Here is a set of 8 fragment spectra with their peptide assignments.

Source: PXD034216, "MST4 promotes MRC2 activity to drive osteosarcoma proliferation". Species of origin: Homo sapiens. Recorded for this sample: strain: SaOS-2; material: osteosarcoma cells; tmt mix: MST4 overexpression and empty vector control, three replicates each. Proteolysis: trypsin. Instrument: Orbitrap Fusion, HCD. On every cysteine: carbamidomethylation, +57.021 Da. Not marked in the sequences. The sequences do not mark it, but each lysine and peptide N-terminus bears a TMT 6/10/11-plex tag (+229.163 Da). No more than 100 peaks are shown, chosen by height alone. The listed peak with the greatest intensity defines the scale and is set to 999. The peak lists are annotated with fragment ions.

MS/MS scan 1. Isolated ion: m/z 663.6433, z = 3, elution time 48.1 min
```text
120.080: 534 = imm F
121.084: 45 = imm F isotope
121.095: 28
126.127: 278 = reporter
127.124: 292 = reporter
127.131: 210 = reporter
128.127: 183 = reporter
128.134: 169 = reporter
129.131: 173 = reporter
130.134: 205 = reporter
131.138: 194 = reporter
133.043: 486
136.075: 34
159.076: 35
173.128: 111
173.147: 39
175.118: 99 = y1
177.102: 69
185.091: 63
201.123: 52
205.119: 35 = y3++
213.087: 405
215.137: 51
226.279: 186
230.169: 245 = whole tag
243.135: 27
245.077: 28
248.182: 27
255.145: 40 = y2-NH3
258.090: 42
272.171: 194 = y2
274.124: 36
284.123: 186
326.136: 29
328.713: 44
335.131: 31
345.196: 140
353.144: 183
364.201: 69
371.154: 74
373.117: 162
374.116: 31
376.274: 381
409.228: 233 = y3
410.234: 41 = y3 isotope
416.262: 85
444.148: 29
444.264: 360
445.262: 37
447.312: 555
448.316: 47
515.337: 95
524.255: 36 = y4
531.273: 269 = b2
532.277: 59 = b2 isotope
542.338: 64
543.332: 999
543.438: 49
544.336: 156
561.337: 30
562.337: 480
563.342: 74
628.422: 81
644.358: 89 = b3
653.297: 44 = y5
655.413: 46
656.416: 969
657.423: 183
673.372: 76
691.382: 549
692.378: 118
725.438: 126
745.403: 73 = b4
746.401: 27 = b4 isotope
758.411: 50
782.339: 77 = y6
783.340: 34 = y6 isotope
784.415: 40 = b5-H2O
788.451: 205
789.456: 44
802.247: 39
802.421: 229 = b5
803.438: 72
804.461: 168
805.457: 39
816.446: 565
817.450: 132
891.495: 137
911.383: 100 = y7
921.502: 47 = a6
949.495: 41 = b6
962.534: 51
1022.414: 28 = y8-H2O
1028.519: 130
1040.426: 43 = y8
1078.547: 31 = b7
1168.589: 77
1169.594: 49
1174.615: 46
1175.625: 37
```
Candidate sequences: {"WDLTGFEEEEDHPR": "99%"}
Precursor neutral mass: 1987.908 Da

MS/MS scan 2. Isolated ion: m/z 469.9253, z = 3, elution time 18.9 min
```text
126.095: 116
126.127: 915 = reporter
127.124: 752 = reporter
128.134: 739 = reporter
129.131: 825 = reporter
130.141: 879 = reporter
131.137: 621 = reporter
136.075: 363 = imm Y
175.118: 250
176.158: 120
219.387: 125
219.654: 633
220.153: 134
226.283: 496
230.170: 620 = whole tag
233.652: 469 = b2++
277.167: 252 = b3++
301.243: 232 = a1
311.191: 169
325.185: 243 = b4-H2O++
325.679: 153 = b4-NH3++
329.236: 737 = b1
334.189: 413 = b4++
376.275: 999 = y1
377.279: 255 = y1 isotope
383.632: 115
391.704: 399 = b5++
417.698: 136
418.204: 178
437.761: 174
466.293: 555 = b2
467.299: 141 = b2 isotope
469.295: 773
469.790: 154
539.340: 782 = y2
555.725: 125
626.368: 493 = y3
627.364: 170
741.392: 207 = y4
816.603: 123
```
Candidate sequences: {"VHSNDSYK": "99%"}
Precursor neutral mass: 1406.754 Da

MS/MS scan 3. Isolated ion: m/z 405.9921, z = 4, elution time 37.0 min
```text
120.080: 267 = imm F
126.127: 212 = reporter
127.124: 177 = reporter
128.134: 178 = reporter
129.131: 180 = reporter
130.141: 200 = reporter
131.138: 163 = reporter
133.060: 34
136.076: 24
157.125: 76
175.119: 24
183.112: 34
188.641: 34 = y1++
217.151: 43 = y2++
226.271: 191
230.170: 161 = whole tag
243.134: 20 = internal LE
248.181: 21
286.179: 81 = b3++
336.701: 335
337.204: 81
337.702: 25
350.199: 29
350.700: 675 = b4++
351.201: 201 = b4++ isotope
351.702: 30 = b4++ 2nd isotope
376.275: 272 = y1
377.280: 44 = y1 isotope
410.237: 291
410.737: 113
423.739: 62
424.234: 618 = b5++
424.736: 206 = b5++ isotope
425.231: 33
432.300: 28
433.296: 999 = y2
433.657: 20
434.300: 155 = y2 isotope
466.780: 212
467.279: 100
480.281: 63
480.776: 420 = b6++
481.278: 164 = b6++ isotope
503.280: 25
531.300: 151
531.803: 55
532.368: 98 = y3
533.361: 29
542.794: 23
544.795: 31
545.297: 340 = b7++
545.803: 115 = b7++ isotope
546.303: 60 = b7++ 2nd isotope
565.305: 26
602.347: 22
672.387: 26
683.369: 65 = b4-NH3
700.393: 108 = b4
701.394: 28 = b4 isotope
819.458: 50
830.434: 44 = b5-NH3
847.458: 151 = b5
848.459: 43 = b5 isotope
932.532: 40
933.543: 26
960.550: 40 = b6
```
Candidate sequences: {"RANEFLEVGK": "99%"}
Precursor neutral mass: 1619.939 Da

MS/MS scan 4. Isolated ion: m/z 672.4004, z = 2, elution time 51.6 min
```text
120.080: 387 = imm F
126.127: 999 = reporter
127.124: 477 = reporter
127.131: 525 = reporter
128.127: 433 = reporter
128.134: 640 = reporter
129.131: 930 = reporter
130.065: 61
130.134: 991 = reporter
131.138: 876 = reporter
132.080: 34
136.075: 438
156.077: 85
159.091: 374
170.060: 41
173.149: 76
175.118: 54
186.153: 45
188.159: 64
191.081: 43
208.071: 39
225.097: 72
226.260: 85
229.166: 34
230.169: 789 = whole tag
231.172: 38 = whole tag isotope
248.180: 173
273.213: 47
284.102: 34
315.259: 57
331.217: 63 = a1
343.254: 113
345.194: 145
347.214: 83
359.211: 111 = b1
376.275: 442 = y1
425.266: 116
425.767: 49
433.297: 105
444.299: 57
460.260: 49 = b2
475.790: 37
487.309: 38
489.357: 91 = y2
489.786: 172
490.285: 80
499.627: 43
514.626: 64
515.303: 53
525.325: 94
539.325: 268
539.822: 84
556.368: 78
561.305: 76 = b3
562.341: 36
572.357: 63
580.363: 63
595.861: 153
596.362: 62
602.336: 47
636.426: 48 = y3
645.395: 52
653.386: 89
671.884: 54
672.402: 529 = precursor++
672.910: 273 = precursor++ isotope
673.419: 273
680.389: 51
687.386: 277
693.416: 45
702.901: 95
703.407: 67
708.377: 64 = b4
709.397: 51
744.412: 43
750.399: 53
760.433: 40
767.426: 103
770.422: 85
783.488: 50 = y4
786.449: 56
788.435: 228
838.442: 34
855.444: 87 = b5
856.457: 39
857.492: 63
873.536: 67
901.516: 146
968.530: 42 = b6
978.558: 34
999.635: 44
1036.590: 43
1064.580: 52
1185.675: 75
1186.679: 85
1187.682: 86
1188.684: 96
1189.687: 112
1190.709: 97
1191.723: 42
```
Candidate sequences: {"ETTFFLK": "99%"}
Precursor neutral mass: 1342.786 Da

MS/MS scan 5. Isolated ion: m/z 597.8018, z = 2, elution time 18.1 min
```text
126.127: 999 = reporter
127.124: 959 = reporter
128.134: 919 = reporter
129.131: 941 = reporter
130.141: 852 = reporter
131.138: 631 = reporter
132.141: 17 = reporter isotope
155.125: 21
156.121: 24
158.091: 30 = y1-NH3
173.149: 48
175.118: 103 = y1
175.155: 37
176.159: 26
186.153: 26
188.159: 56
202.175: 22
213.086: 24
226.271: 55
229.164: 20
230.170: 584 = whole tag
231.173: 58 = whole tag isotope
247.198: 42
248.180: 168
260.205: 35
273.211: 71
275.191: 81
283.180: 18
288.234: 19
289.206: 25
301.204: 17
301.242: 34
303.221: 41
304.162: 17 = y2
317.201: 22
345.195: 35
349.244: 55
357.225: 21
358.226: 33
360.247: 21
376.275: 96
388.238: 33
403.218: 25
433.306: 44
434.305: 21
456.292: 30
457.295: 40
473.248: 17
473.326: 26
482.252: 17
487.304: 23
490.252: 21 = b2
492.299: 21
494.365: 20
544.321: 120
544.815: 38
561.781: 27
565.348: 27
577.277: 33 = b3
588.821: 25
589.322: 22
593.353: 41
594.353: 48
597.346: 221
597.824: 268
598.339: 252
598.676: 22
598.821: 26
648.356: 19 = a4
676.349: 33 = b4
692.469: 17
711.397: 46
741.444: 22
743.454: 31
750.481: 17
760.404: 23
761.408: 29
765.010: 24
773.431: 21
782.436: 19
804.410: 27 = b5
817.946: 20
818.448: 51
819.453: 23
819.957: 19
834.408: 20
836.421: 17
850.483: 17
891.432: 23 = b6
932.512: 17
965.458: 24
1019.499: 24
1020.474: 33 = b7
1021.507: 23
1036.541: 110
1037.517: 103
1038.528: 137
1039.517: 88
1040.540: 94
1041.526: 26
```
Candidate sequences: {"MESVQSER": "90%"}
Precursor neutral mass: 1193.589 Da

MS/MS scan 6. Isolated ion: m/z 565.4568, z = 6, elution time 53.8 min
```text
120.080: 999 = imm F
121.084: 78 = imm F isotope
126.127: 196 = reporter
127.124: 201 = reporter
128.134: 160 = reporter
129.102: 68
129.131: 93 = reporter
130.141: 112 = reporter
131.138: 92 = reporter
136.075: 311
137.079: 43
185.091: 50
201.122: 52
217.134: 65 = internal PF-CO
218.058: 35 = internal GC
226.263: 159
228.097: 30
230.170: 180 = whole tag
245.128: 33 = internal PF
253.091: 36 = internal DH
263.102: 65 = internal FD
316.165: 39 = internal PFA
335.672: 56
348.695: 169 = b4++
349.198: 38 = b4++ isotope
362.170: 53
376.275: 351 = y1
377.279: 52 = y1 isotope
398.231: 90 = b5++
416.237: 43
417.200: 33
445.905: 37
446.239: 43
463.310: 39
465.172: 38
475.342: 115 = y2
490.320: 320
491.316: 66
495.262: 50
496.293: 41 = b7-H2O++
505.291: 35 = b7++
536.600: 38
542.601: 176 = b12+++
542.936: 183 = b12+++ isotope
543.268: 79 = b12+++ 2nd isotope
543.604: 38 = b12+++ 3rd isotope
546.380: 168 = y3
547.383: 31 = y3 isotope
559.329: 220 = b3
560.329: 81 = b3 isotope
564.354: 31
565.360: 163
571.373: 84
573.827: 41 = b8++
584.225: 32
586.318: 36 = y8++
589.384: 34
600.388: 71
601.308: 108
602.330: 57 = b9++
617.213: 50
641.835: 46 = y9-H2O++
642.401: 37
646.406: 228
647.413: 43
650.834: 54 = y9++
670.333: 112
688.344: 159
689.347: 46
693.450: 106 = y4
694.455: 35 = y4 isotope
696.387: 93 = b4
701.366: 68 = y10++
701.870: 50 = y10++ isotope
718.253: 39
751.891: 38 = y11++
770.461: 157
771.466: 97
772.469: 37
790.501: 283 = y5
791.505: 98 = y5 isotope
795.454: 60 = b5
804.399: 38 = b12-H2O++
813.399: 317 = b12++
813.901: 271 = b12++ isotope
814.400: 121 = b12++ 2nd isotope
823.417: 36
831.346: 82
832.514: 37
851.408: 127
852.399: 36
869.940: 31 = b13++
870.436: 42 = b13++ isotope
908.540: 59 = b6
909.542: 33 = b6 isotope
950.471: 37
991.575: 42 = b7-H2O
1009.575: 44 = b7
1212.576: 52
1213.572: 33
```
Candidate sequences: {"TLDHVLTHGCFDIFTTEEDHPFAVK": "99%"}
Precursor neutral mass: 3386.697 Da

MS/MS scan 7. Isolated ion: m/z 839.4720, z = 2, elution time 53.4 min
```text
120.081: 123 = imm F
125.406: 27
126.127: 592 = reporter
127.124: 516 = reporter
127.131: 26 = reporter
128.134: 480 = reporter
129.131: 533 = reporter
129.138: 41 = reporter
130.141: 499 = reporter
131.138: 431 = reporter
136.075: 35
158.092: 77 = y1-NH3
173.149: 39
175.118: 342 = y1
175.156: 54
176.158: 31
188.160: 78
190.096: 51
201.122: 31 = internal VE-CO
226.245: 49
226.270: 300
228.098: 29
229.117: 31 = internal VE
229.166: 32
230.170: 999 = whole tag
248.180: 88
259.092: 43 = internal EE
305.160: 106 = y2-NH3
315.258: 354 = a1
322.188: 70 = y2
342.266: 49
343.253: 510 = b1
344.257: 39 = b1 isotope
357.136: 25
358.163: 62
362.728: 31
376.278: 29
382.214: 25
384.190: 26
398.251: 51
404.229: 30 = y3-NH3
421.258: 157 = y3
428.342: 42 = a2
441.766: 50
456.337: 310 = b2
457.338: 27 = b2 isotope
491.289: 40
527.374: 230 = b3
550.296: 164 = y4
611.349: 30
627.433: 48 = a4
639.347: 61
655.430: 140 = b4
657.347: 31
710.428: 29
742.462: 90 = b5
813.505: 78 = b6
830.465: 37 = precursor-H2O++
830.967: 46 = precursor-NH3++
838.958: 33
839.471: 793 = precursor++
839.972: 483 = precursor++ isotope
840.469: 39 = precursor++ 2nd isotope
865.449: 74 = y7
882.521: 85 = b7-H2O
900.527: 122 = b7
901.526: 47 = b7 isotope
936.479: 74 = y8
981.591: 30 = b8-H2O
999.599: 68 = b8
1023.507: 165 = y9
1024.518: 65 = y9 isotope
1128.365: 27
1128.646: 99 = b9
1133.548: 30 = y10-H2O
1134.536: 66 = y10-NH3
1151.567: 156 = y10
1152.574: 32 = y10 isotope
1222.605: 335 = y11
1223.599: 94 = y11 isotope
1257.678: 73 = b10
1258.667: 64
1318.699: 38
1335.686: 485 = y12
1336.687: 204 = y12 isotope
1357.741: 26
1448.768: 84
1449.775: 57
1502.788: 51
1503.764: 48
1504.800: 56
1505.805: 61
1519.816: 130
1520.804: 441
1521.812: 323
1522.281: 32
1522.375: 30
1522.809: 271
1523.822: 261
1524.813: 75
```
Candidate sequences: {"ILAQSASVEEVFR": "99%"}
Precursor neutral mass: 1676.929 Da

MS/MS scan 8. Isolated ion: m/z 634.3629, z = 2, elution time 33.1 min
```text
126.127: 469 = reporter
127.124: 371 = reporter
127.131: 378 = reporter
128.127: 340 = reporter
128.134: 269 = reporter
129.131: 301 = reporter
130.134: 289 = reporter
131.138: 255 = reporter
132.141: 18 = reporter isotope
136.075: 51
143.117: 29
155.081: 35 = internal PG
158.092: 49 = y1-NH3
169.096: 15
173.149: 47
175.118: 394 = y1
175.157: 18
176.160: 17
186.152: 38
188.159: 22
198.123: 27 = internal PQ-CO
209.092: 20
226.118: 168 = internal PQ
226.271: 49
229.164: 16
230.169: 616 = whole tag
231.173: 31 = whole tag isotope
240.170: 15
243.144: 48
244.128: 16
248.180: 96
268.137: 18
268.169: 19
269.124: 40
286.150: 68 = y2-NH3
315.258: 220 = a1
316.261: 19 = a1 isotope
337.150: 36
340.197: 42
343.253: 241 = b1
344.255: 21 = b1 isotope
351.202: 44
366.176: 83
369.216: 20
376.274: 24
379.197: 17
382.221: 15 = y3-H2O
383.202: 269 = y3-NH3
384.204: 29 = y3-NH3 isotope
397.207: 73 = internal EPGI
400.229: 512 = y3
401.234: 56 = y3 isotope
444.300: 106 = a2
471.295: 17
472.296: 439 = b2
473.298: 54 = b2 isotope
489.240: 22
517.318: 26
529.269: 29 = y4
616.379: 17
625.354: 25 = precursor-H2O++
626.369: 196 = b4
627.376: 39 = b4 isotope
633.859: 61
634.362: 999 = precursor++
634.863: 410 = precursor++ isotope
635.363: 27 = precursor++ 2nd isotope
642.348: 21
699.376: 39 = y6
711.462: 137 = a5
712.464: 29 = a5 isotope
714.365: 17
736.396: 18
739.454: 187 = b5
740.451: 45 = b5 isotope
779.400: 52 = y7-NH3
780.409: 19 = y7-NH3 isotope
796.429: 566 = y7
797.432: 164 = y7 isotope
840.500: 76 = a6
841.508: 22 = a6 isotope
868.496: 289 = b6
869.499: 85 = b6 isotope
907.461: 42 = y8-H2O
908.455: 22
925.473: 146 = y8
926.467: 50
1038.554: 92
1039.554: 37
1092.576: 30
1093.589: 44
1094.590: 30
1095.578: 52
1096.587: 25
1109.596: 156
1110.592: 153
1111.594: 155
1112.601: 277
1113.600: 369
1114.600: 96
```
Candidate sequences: {"IEPGIEPQR": "99%"}
Precursor neutral mass: 1266.711 Da